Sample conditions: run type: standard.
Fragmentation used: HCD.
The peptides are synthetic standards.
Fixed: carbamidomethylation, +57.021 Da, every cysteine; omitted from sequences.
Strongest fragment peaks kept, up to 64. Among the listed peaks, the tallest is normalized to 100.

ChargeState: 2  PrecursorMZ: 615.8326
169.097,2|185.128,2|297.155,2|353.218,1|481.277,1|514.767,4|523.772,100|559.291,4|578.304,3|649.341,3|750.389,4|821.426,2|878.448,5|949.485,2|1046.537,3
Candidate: LAPAGATAGFQAR [near certain, 99%]
Mods: none
Calculated monoisotopic mass: 1229.6517 Da
Error: -0.8 ppm
Backbone bonds with an ion: 8 of 12
Precursor neutral mass: 1229.651 Da
Order taken from the database: G9-R13
Fragment ions: 169.097: internal-AP | 185.128: b2 | 297.155: internal-APAG | 353.218: b4 | 481.277: b6 | 514.767: y11-H2O^2+ | 523.772: y11^2+ | 559.291: y12^2+ | 578.304: y5 | 649.341: y6 | 750.389: y7 | 821.426: y8 | 878.448: y9 | 949.485: y10 | 1046.537: y11